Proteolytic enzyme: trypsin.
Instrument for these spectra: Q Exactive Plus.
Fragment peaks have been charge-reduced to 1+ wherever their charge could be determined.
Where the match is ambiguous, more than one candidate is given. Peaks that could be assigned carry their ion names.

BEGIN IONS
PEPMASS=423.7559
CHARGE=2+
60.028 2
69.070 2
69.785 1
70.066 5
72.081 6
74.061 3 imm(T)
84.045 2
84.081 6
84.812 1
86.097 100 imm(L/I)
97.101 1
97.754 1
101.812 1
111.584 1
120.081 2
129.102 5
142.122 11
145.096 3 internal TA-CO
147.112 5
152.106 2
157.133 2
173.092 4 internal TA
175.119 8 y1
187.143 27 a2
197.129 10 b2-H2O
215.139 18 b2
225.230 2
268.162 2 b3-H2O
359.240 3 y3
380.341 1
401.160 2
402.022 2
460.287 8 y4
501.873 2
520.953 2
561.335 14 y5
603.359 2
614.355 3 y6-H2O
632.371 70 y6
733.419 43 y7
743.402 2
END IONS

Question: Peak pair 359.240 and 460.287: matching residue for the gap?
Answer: The residue mass of threonine (T) is 101.048, which matches the gap of 101.047.

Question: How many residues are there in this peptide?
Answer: Peptide length = 8 residues.

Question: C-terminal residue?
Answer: Arginine, symbol R.

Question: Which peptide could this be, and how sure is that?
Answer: ITATTAIR
Confidence: 0.99
Could also be: none close

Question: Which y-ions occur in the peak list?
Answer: y1, y3, y4, y5, y6 and y7.

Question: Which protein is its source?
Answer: SprB (sprB, A1E5U5), residues 1167 to 1174.